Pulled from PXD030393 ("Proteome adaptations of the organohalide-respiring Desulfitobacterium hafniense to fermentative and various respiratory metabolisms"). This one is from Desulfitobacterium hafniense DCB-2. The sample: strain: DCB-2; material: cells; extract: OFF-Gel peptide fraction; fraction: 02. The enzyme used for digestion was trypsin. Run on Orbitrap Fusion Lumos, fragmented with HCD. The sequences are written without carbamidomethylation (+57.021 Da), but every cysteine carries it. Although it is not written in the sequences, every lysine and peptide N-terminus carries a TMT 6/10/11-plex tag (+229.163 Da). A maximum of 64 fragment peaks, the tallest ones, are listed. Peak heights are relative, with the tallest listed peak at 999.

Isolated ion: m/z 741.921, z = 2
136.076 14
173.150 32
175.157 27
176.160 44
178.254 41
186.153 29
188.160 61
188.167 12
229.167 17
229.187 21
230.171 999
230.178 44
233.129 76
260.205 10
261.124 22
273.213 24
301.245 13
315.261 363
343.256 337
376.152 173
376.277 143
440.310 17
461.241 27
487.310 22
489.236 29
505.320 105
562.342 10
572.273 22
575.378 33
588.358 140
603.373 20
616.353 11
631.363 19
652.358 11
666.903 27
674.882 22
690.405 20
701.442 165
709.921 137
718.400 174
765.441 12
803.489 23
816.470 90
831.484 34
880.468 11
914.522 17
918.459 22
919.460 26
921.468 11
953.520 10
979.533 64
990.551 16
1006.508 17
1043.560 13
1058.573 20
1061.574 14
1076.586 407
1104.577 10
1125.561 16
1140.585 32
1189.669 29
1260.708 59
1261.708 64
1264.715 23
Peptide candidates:
1) LPYDLM[Oxidation]EK - almost certain
Modified residues: oxidation on M6; Calculated mass: 1481.8205 Da; Explained intensity: 79%; Bond coverage: 7 of 7; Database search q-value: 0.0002; Stretches of unproven order: none
Ions assigned: 136.076 imm(Y); 230.171 whole tag; 315.261 a1; 343.256 b1; 376.152 internal PYD; 376.277 y1; 440.310 b2; 487.310 y2-H2O; 489.236 internal PYDL; 505.320 y2; 575.378 a3; 588.358 y3-CH4SO; 603.373 b3; 652.358 y3; 690.405 a4; 701.442 y4-CH4SO; 709.921 precursor-CH4SO^2+; 718.400 b4; 765.441 y4; 803.489 a5; 816.470 y5-CH4SO; 831.484 b5; 880.468 y5; 914.522 b6-CH4SO; 979.533 y6-CH4SO; 1043.560 b7-CH4SO; 1076.586 y7-CH4SO; 1140.585 y7